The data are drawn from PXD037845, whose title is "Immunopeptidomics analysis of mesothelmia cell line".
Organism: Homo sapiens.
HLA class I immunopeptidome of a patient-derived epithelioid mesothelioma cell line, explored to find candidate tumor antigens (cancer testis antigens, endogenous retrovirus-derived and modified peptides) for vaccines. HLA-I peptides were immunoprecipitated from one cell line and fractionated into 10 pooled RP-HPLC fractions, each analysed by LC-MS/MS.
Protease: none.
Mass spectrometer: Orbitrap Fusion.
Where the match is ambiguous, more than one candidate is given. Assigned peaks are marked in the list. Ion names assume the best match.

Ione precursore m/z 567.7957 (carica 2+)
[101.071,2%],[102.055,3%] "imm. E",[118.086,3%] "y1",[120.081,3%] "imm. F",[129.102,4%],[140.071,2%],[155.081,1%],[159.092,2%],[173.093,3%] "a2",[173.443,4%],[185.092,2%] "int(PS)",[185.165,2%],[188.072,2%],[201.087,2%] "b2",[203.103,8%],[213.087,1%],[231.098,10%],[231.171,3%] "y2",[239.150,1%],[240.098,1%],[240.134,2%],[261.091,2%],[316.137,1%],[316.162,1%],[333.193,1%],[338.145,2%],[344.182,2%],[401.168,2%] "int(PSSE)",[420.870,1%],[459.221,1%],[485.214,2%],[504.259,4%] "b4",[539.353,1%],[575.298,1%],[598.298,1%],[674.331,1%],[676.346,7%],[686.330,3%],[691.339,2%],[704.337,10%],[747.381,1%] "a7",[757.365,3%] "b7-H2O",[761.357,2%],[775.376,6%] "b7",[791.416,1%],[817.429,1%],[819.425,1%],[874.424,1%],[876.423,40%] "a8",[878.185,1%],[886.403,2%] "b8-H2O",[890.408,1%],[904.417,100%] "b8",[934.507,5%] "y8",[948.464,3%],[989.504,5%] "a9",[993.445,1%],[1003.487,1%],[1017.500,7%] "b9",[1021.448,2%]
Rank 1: AEFRPSSEIV (very high)
Formula: C50H79N13O17
Theoretical neutral mass: 1133.5717 Da
Matched intensity: 67%
Bond coverage: 5 of 9
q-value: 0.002
Source protein: Pleckstrin homology domain-containing family G member 3 (PLEKHG3, A1L390)
Protein's organism: Homo sapiens
Precursor neutral mass: 1133.577 Da
Order not fixed by the main ion series: A1-E2, F3-R4, P5-S7